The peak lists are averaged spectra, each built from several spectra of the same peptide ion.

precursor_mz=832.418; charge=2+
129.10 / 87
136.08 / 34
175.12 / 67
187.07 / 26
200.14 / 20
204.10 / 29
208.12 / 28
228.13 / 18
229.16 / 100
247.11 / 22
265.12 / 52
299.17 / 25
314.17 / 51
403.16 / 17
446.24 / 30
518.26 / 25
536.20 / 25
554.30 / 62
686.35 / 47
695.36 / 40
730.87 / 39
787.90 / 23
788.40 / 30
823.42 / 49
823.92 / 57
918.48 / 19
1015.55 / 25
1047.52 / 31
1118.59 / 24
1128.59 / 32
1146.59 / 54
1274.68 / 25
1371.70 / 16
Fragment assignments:
204.10,y2
518.26,y5
1015.55,y9
686.35,y12²⁺
536.20,b4
918.48,b7
1047.52,b8
1146.59,b9
1274.68,b10
695.36,b11²⁺
730.87,b12²⁺
787.90,b13²⁺
187.07,y2-NH3
403.16,b3-H2O
1128.59,b9-H2O
265.12,a2
1118.59,a9
823.42,prec-H2O²⁺
823.92,prec-NH3²⁺
136.08,imm(Y)
788.40,b13²⁺ iso1
Candidate sequences:
1. EYQDIIREVKDANA, probability 0.99
PTMs: none | Elemental formula: C71H114N20O26 | Monoisotopic mass: 1662.8213 Da | Source protein: Cell division protein ZipA (zipA, P77173) | Residues: 315-328 | Protein's organism: Escherichia coli | Stretches of unproven order: E1-Y2, Q3-D4, I6-R7

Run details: The sample was sourced from Escherichia coli. The method of fragmentation was HCD.